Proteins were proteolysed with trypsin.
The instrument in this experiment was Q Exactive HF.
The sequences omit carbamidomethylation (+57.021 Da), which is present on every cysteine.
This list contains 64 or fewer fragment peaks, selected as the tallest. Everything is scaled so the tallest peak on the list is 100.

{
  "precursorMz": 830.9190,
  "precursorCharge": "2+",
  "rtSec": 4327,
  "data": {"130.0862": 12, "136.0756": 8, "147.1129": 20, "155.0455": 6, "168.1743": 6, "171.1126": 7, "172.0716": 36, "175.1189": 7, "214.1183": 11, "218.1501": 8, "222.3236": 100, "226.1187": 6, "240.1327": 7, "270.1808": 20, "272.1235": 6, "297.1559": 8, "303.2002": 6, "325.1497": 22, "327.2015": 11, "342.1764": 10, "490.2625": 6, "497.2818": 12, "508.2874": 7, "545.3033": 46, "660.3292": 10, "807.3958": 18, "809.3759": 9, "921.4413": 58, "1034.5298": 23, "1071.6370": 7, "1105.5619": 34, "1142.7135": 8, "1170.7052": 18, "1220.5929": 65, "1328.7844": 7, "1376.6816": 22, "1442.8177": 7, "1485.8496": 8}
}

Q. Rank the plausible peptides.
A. GNLGVDAINFDGGQGVK (prob. 99%)

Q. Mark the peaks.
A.
y1-NH3	130.0862
y1	147.1129
b2-NH3	155.0455
int(LG)	171.1126
b2	172.0716
int(LGV)	270.1808
int(GVD)	272.1235
y3	303.2002
b4-NH3	325.1497
b4	342.1764
y6	545.3033
y7	660.3292
y8	807.3958
y9	921.4413
y10	1034.5298
y11	1105.5619
y12	1220.5929
y14	1376.6816

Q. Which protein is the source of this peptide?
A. Aspartic proteinase nepenthesin-2 (KK1_045954, A0A151QSB9), residues 180 to 196.